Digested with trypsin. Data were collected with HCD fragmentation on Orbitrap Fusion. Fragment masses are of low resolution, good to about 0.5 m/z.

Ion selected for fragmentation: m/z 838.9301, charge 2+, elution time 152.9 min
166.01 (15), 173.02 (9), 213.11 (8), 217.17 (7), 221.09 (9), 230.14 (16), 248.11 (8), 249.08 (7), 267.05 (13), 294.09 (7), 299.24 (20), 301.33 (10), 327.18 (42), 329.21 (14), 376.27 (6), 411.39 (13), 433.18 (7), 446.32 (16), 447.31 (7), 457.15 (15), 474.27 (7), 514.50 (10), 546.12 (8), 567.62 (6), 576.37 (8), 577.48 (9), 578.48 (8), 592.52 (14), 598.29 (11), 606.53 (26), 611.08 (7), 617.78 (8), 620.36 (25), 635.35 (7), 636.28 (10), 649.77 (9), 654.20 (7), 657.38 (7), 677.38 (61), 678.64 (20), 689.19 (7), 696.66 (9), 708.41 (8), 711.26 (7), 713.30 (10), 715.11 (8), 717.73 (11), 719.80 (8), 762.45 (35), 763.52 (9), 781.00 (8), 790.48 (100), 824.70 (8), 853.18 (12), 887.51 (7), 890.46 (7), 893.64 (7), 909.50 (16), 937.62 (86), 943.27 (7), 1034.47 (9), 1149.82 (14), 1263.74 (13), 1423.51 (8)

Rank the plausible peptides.
[TMT6plex]-VQYGIFPDNFTF
Est. probability: 0.99

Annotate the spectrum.
mz,ion
166.01,y1
267.05,y2
301.33,a1
329.21,b1
457.15,b2
592.52,a3
620.36,b3
677.38,b4
762.45,a5
790.48,b5
887.51,y7
909.50,a6
937.62,b6
1034.47,b7
1149.82,b8
1263.74,b9

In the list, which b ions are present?
b1, b2, b3, b4, b5, b6, b7, b8 and b9.

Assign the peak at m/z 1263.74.
The identity of the m/z 1263.74 peak is b9: the first 9 residues (VQYGIFPDN), charge 1+.

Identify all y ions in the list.
y1, y2 and y7.

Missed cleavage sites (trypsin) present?
None were missed.